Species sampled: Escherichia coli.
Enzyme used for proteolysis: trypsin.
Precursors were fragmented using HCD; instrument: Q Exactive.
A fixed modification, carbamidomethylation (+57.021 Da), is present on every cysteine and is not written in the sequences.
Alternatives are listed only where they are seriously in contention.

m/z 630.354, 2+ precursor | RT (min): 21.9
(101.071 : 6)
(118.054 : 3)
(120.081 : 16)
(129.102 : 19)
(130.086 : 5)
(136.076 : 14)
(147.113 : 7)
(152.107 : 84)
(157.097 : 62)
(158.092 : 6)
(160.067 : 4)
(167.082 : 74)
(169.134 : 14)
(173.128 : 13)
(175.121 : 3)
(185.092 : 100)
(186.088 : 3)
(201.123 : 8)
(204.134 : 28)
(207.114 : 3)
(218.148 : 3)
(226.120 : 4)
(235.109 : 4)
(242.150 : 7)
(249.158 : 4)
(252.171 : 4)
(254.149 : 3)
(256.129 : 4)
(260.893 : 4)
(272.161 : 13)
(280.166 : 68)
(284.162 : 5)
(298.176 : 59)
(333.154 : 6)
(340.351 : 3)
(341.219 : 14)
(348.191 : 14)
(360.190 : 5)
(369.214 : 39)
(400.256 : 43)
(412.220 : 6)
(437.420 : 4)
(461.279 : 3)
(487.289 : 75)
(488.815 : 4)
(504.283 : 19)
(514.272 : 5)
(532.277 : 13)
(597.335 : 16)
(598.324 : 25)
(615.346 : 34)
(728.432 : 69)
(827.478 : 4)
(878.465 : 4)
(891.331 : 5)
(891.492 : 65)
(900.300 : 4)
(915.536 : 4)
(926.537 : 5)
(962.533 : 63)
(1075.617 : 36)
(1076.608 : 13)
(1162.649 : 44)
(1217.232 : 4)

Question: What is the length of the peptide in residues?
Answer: The peptide has 11 residues.

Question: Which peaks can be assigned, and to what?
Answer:
* 185.092 = b2
* 487.289 = y4
* 167.082 = b2-H2O
* 728.432 = y6
* 280.166 = b3-H2O
* 891.492 = y7
* 962.533 = y8
* 157.097 = a2
* 298.176 = b3
* 1162.649 = y10
* 400.256 = y3
* 369.214 = b4
* 1075.617 = y9
* 615.346 = y5
* 204.134 = y2
* 598.324 = y5-NH3
* 129.102 = y1-H2O
* 504.283 = a5
* 597.335 = y5-H2O
* 341.219 = a4
* 136.076 = immonium Y
* 348.191 = int(LAY)
* 272.161 = int(SLA)
* 532.277 = b5
* 173.128 = int(SL-CO)
* 201.123 = int(SL)
* 147.113 = y1
* 242.150 = int(LQ)
* 412.220 = int(QSK(cr))
* 101.071 = immonium Q
* 130.086 = y1-NH3
* 284.162 = int(SK(cr))
* 514.272 = b5-H2O
* 235.109 = int(AY)
* 254.149 = int(K(cr)G)
* 461.279 = int(LAYL)
* 207.114 = int(AY-CO)

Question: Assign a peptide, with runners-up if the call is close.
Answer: {"PSLAYLQSK(cr)GK": "highly likely"}

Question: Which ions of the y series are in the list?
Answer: y1, y2, y3, y4, y5, y6, y7, y8, y9 and y10.

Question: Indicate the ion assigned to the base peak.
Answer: That peak, m/z 185.092, is b2: the first 2 residues (PS), charge 1+.

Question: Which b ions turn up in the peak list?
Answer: b2, b3, b4 and b5.

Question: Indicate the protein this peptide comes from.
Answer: Outer membrane porin C (ompC, Q8XE41), residues 290 to 300.